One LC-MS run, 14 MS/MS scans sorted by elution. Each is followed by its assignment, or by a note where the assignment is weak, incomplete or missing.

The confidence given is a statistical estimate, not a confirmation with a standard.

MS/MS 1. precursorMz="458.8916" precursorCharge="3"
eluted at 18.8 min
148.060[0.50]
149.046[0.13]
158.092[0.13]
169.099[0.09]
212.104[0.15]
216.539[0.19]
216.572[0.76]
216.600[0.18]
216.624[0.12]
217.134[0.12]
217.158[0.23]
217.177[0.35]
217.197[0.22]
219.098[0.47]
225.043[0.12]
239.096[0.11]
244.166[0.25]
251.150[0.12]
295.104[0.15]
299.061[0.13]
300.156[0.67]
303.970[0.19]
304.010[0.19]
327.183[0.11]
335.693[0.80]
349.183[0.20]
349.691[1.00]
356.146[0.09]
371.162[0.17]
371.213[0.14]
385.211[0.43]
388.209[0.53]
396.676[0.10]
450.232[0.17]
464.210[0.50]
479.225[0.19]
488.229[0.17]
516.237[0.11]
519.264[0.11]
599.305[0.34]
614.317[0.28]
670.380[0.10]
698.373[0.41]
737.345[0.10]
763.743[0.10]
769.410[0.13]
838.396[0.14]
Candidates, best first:
1. NATIHTSSVDSSR (confidence 85%)
Stretches of unproven order: N1-I4, S7-V9, S11-R13
Marked peaks: 158.092 (a2) | 349.183 (y3) | 464.210 (y4) | 479.225 (y9-H2O^2+) | 488.229 (y9^2+) | 519.264 (b5-H2O) | 737.345 (y7) | 838.396 (y8)

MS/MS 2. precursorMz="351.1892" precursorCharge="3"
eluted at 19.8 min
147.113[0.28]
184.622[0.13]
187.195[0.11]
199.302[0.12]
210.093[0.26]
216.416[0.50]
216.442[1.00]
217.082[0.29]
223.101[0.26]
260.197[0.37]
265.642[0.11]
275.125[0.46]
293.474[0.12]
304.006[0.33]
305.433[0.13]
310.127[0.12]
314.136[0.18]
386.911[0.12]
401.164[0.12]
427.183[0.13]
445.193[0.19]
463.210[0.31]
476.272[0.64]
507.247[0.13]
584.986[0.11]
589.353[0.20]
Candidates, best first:
1. HHTSISELK (confidence 90%)
Stretches of unproven order: T3-S4, S6-E7
Marked peaks: 147.113 (y1) | 217.082 (SE internal) | 223.101 (b4-H2O^2+) | 260.197 (y2) | 275.125 (b2) | 445.193 (b4-H2O) | 463.210 (b4) | 476.272 (y4) | 589.353 (y5)

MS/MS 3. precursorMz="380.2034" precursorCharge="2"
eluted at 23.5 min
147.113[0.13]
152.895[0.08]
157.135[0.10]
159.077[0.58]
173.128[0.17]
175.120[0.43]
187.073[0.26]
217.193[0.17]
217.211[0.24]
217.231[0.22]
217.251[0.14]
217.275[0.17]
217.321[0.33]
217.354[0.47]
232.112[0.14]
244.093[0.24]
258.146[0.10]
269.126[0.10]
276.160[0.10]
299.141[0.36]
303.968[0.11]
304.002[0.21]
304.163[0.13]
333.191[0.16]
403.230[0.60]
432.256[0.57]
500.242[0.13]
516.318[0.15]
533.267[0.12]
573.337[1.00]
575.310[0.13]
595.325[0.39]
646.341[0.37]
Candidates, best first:
1. DAGLVER (confidence 85%)
Stretches of unproven order: D1-A2
Marked peaks: 159.077 (a2) | 175.120 (y1) | 187.073 (b2) | 244.093 (b3) | 304.163 (y2) | 403.230 (y3) | 516.318 (y4) | 573.337 (y5)

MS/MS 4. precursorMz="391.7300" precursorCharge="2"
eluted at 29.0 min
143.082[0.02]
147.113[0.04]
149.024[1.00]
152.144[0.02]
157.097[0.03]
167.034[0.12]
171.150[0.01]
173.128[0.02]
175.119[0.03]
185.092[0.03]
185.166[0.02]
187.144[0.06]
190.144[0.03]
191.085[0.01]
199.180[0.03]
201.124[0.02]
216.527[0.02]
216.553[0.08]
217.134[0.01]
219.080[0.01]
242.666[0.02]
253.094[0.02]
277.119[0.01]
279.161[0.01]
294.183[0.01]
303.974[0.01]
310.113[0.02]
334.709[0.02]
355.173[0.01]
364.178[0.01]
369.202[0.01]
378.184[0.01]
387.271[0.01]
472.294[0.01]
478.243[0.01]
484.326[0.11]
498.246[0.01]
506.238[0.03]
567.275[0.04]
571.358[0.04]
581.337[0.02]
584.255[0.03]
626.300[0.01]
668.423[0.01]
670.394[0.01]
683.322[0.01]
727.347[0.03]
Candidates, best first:
1. GGPSPVLR (confidence 85%)
Stretches of unproven order: V6-L7
Marked peaks: 175.119 (y1) | 242.666 (y4^2+) | 334.709 (y6^2+) | 387.271 (y3) | 484.326 (y4) | 571.358 (y5)

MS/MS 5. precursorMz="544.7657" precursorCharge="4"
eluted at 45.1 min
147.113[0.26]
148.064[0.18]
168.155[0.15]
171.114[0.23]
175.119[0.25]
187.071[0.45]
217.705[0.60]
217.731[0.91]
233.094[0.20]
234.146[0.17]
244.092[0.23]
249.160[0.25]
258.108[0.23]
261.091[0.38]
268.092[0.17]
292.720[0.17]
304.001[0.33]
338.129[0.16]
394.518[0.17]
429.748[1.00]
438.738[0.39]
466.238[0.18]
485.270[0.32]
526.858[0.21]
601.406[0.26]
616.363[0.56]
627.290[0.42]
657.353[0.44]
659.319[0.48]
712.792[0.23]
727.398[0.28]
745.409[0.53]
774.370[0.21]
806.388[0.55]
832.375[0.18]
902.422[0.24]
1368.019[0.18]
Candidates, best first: not identified

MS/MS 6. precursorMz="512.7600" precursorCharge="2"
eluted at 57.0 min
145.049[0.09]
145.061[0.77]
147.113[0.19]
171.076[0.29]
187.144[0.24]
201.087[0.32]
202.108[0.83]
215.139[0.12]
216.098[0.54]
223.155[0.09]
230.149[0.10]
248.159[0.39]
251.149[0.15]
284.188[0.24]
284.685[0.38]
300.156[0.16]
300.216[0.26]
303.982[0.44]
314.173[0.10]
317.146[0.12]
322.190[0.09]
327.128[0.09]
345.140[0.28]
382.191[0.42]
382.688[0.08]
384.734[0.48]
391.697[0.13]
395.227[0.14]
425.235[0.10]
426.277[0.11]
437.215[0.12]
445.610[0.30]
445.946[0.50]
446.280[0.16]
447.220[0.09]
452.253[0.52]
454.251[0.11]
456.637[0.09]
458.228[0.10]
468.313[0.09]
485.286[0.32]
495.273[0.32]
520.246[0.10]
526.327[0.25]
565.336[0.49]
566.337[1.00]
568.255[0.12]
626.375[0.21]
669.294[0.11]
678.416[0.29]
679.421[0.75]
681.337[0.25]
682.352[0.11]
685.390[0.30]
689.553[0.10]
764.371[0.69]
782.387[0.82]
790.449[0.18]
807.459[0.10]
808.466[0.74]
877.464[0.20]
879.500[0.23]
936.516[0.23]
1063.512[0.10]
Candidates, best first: not identified
A peptide near this m/z would explain some peaks: SGAEIIGFTK/2 at m/z 511.78, with 145.061 (b2) | 147.113 (y1) | 216.098 (b3) | 248.159 (y2) | 345.140 (b4) | 395.227 (y3) | 452.253 (y4) | 458.228 (b5) | 565.336 (y5) | 678.416 (y6) | 807.459 (y7)

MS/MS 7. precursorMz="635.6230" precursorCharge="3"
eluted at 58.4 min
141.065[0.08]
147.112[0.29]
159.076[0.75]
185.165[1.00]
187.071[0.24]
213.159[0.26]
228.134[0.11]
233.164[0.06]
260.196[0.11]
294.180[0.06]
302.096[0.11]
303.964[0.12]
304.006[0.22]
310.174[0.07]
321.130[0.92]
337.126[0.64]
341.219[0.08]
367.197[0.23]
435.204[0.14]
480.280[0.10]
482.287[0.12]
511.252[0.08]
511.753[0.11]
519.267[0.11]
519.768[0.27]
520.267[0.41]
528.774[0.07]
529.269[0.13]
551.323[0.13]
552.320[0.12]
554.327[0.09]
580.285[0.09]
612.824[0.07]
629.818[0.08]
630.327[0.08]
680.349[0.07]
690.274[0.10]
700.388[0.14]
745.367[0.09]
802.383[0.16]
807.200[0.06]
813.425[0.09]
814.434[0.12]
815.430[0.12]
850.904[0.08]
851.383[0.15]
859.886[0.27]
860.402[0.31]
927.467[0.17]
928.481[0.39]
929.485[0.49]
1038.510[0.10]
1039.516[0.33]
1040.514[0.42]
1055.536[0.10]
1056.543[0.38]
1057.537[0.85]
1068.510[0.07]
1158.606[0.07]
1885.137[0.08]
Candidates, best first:
1. DADDETVNHDFTDAVIK (confidence 90%)
Stretches of unproven order: D1-A2, D4-E5, N8-V15
Marked peaks: 147.112 (y1) | 159.076 (a2) | 187.071 (b2) | 260.196 (y2) | 302.096 (b3) | 580.285 (y10^2+) | 629.818 (y11^2+) | 680.349 (y12^2+) | 802.383 (y14^2+) | 850.904 (y15-H2O^2+) | 851.383 (y15-NH3^2+) | 859.886 (y15^2+)

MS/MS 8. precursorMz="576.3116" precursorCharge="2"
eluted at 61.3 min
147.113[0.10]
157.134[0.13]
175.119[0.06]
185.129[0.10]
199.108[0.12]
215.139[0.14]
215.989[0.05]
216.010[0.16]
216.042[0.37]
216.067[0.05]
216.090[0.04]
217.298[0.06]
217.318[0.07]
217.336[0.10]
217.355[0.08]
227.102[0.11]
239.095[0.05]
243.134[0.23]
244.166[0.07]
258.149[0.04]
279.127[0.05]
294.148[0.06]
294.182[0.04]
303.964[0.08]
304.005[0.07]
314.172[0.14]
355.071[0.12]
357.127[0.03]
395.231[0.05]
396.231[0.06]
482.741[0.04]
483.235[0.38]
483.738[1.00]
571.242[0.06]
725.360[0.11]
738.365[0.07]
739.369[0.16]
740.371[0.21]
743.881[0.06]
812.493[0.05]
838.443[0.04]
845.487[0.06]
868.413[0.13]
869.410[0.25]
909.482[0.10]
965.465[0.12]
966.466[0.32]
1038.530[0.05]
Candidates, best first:
1. IEALGQFVM(+15.99)K (confidence 85%)
Stretches of unproven order: G5-V8
Marked peaks: 147.113 (y1) | 215.139 (a2) | 243.134 (b2) | 294.148 (y2) | 314.172 (b3) | 725.360 (y6) | 838.443 (y7) | 845.487 (y8-CH4SO) | 909.482 (y8) | 1038.530 (y9)

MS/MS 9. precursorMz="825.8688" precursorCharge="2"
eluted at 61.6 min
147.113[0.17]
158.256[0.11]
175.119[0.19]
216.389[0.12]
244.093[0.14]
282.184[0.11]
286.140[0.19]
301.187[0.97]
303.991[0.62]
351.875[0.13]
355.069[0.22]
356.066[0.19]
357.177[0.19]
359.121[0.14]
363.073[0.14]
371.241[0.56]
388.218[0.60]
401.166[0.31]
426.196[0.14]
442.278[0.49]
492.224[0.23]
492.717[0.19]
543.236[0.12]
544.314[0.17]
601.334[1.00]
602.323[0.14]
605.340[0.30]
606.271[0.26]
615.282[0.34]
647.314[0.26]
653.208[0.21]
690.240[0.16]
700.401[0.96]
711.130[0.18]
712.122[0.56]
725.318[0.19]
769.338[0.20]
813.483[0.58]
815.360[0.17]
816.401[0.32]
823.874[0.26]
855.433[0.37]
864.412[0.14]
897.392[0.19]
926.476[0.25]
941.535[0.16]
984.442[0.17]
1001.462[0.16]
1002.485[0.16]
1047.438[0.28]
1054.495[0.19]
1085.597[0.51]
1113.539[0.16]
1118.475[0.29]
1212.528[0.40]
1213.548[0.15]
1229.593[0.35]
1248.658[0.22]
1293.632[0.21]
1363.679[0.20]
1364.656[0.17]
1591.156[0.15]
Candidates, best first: no reliable match
A peptide near this m/z would explain some peaks: QGTFHSQQSLDYGSQLVGGVSPGK/3 at m/z 826.41, with 147.113 (y1) | 301.187 (y3) | 388.218 (y4) | 601.334 (y7) | 700.401 (y8) | 813.483 (y9) | 941.535 (y10) | 1085.597 (y12) | 1248.658 (y13) | 1363.679 (y14)

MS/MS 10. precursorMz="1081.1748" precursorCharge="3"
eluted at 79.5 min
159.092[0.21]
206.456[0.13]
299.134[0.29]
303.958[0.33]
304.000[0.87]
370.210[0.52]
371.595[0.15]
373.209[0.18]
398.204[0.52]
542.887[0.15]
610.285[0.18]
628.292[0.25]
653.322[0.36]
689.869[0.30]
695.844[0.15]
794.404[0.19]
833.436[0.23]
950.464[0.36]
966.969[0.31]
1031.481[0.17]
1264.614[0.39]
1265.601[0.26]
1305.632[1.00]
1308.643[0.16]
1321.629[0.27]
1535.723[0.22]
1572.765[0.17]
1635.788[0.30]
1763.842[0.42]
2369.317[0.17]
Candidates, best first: none found

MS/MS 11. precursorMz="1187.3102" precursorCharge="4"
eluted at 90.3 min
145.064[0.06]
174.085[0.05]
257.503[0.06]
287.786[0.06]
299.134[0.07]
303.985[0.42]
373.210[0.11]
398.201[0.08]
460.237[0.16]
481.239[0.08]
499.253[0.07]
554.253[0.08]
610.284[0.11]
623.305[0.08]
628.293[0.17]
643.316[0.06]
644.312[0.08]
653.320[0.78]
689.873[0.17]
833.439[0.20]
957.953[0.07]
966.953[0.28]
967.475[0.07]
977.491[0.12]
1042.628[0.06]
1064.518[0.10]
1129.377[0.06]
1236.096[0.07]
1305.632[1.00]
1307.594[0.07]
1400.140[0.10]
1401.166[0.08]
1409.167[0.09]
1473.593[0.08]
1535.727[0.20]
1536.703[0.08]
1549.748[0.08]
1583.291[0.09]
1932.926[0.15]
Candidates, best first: unassigned

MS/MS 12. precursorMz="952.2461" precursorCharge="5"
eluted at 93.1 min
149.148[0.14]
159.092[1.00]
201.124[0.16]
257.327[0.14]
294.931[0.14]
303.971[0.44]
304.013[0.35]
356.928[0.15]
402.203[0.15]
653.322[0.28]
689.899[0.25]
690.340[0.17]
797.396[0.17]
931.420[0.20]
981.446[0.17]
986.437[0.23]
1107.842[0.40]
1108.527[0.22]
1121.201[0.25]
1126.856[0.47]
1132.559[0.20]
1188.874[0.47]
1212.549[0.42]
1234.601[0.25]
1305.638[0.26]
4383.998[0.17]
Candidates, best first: not identified

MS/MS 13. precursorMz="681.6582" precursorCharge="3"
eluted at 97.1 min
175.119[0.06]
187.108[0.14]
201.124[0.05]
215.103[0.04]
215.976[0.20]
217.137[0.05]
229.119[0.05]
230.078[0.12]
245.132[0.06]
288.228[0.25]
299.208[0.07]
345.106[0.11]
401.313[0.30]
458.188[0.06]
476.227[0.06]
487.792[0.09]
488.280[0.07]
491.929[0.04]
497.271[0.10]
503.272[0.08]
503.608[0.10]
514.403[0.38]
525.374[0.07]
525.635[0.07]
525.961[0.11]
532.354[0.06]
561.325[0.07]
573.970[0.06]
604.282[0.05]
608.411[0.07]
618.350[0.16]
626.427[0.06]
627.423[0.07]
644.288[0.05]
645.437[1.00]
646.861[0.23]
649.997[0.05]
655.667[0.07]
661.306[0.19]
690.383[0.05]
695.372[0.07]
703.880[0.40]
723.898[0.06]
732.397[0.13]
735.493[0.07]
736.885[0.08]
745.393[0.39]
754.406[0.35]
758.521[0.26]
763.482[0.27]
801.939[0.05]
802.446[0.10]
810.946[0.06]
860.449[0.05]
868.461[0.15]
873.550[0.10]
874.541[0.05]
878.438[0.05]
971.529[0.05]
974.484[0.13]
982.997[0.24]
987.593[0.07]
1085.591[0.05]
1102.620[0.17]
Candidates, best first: no peptide assigned

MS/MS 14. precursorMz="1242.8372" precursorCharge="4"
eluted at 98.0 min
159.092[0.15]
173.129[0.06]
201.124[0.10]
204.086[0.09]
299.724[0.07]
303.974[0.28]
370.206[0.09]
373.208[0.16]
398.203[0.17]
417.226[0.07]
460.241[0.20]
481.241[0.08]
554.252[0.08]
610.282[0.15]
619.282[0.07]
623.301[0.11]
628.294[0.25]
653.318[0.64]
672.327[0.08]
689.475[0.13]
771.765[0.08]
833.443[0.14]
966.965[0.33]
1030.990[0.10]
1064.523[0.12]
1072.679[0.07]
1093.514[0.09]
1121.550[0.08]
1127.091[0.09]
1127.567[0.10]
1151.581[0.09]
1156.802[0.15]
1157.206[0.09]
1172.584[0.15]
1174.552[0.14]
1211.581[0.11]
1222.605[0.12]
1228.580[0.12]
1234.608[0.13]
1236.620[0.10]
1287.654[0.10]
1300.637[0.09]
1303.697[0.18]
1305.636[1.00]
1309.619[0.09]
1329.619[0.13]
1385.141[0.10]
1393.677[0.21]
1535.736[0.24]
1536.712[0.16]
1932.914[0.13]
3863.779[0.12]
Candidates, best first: no reliable match

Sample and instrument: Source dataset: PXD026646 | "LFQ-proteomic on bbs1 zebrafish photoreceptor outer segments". Source species: Danio rerio. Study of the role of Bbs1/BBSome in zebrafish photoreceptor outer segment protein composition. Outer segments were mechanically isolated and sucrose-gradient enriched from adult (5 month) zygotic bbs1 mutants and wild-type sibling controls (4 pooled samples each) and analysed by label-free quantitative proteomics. Sample conditions: material: photoreceptor outer segments (retina); genotype: bbs1 knockout; time: adult, 5 months; extract: sucrose gradient enriched outer segments. Protein cleavage by trypsin. Mass spectrometer: Q Exactive HF. Fragmentation method: HCD.